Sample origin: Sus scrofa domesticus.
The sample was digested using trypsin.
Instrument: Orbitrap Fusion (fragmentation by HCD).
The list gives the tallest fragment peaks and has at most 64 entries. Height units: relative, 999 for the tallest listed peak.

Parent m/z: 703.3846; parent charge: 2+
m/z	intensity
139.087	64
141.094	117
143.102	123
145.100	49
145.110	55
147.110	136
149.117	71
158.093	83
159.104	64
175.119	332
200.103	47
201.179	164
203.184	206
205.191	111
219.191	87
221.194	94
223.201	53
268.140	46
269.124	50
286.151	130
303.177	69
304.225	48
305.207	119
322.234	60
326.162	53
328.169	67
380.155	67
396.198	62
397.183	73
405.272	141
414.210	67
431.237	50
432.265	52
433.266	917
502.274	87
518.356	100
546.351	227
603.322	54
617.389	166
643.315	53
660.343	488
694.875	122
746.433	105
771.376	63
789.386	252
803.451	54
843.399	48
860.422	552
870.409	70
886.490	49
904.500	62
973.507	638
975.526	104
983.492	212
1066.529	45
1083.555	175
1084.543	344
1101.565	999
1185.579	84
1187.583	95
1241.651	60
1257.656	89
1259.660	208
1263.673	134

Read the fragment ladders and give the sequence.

Precursor record: m/z 703.3846 | charge 2+ | neutral mass 1404.755 Da.

y series, reading in from the C-terminus, initial value water plus a proton (19.018):
y1 175.119: +156.101 = R
y2 303.177: +128.058 = Q
y3 431.237: +128.060 = Q
y4 502.274: +71.037 = A
y5 603.322: +101.048 = T
y6 660.343: +57.021 = G
y7 789.386: +129.043 = E
y8 860.422: +71.036 = A
y9 973.507: +113.085 = L/I
Remainder from the last y ion to MH+: 432.25 = Q with the terminal +304.21

From the N-terminus, the b series, with one proton (1.007) as its origin:
b1 433.266: +432.259 = Q with the terminal +304.21
b2 546.351: +113.085 = L/I
b3 617.389: +71.038 = A
b4 746.433: +129.044 = E
b5 803.451: +57.018 = G
b6 904.500: +101.049 = T
b7 975.526: +71.026 = A
From the last b ion to the whole peptide (MH+, less water): 412.23 = a gap, not read here

The matched sequence, (itraq8)-QLAEGTAQQR, has a theoretical mass of 1404.763 Da. Note that the steps do not separate L from I.

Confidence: high
Fragment ions:
* 433.27 = b1
* 973.51 = y9
* 860.42 = y8
* 660.34 = y6
* 175.12 = y1
* 789.39 = y7
* 546.35 = b2
* 617.39 = b3
* 405.27 = a1
* 286.15 = y2-NH3
* 694.88 = precursor-NH3^2
* 746.43 = b4
* 975.53 = b7
* 518.36 = a2
* 502.27 = y4
* 158.09 = y1-NH3
* 303.18 = y2
* 414.21 = y3-NH3
* 771.38 = y7-H2O
* 904.50 = b6
* 803.45 = b5
* 603.32 = y5
* 643.32 = y6-NH3
* 431.24 = y3
* 886.49 = b6-H2O
* 843.40 = y8-NH3
* 200.10 = AQ internal